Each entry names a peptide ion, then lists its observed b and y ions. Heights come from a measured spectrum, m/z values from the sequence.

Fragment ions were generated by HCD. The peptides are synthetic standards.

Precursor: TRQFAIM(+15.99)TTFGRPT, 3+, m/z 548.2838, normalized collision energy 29
577.309: 100.0 = y5; 717.404: 89.7 = b6; 604.320: 89.4 = b5; 779.405: 69.3 = y7; 430.241: 55.6 = y4;
678.357: 47.2 = y6; 533.283: 19.6 = b4; 302.664: 19.2 = b5²⁺; 432.723: 16.2 = b7²⁺; 864.440: 12.9 = b7;
926.440: 12.1 = y8; 359.206: 10.1 = b6²⁺; 217.118: 9.6 = y2; 289.158: 6.0 = y5²⁺; 463.724: 5.5 = y8²⁺;
386.215: 4.2 = b3; 713.867: 4.1 = b12²⁺; 339.682: 4.0 = y6²⁺; 258.156: 3.8 = b2; 483.247: 3.6 = b8²⁺;
965.487: 3.2 = b8; 120.066: 2.8 = y1; 373.219: 2.6 = y3; 520.266: 2.5 = y9²⁺; 267.145: 2.0 = b4²⁺;
762.393: 1.8 = b13²⁺; 1066.535: 1.6 = b9; 1039.524: 1.0 = y9; 533.771: 0.7 = b9²⁺; 771.398: 0.6 = y13²⁺;
390.206: 0.4 = y7²⁺

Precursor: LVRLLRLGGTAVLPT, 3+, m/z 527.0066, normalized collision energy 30
681.951: 100.0 = b13²⁺; 217.118: 54.6 = y2; 625.409: 50.9 = b12²⁺; 575.875: 8.5 = b11²⁺; 330.202: 1.9 = y3;
1249.810: 0.6 = b12; 369.261: 0.5 = b3; 540.356: 0.4 = b10²⁺; 120.066: 0.3 = y1; 213.160: 0.2 = b2;
376.269: 0.2 = b6²⁺

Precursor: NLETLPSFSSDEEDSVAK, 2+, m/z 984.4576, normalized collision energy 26
1397.607: 100.0 = y13; 228.134: 24.0 = b2; 458.225: 20.8 = b4; 699.307: 12.5 = y13²⁺; 357.177: 12.4 = b3;
571.309: 8.6 = b5; 1066.453: 8.1 = y10; 1611.738: 6.5 = y15; 1510.691: 6.0 = y14; 1300.554: 4.4 = y12;
755.849: 3.8 = y14²⁺; 979.421: 3.5 = y9; 1213.522: 3.5 = y11; 777.362: 2.8 = y7; 404.250: 2.1 = y4;
1740.781: 2.0 = y16; 218.150: 2.0 = y2; 519.277: 1.6 = y5; 892.389: 1.5 = y8; 648.320: 1.5 = y6;
147.113: 0.8 = y1; 870.894: 0.7 = y16²⁺; 668.361: 0.5 = b6; 317.218: 0.3 = y3; 902.462: 0.3 = b8;
806.373: 0.2 = y15²⁺; 989.494: 0.2 = b9; 755.393: 0.2 = b7

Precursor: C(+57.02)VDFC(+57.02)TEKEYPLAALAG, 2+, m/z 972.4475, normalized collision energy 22
842.871: 100.0 = b14²⁺; 807.352: 56.9 = b13²⁺; 899.413: 38.2 = b15²⁺; 1332.524: 31.2 = b10; 771.834: 19.5 = b12²⁺;
934.932: 15.0 = b16²⁺; 612.372: 13.3 = y7; 715.292: 9.6 = b11²⁺; 375.133: 8.8 = b3; 1684.734: 7.8 = b14;
682.232: 7.6 = b5; 522.202: 7.5 = b4; 912.323: 7.5 = b7; 1169.460: 7.4 = b9; 1613.697: 7.2 = b13;
260.106: 6.4 = b2; 666.765: 5.5 = b10²⁺; 1542.660: 5.2 = b12; 147.076: 4.2 = y2; 1040.418: 3.7 = b8;
331.198: 3.7 = y4; 260.160: 3.6 = y3; 1422.693: 3.3 = y13; 402.235: 3.2 = y5

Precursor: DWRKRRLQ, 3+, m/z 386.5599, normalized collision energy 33
147.076: 100.0 = y1; 449.760: 81.7 = b6²⁺; 350.732: 77.7 = y5²⁺; 506.302: 50.4 = b7²⁺; 260.160: 21.9 = y2;
416.262: 20.3 = y3; 302.114: 13.8 = b2; 286.685: 12.3 = y4²⁺; 521.823: 5.6 = y7²⁺

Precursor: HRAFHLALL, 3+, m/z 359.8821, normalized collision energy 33
325.169: 100.0 = b5²⁺; 649.332: 59.2 = b5; 381.712: 26.5 = b6²⁺; 132.102: 24.7 = y1; 512.273: 19.4 = b4;
417.230: 10.5 = b7²⁺; 294.167: 4.9 = b2; 245.186: 3.6 = y2; 365.204: 2.5 = b3; 833.453: 2.3 = b7

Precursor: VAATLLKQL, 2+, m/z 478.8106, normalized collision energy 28
171.113: 100.0 = b2; 786.508: 59.0 = y7; 388.255: 39.2 = y3; 242.150: 34.6 = b3; 501.340: 32.8 = y4;
715.471: 31.7 = y6; 857.545: 29.6 = y8; 614.424: 25.8 = y5; 260.160: 17.2 = y2; 825.519: 11.9 = b8;
132.102: 11.6 = y1; 343.198: 9.1 = b4; 456.282: 5.9 = b5; 697.461: 5.8 = b7; 569.366: 5.7 = b6;
307.715: 2.3 = y5²⁺; 413.263: 1.9 = b8²⁺; 349.234: 1.7 = b7²⁺; 393.758: 1.5 = y7²⁺

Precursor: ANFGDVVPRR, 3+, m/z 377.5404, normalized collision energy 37
175.119: 100.0 = y1; 313.708: 65.7 = y5²⁺; 428.273: 63.4 = y3; 399.733: 46.4 = y7²⁺; 214.640: 38.8 = y3²⁺;
186.087: 29.4 = b2; 473.267: 26.0 = y8²⁺; 371.222: 23.6 = y6²⁺; 264.174: 20.8 = y4²⁺; 527.341: 14.8 = y4;
626.410: 8.8 = y5; 798.458: 6.2 = y7; 530.288: 2.0 = y9²⁺; 331.220: 1.8 = y2; 741.437: 1.5 = y6

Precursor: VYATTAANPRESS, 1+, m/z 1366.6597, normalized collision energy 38
575.278: 100.0 = y5; 263.139: 78.3 = b2; 334.176: 33.6 = b3; 435.224: 19.1 = b4; 689.321: 17.9 = y6;
1045.542: 16.9 = b10; 831.396: 16.2 = y8; 760.358: 14.9 = y7; 678.346: 13.8 = b7; 932.443: 8.7 = y9;
607.309: 8.1 = b6; 1261.617: 7.5 = b12; 478.226: 6.4 = y4; 1033.491: 5.7 = y10; 1174.585: 4.6 = b11;
536.271: 4.6 = b5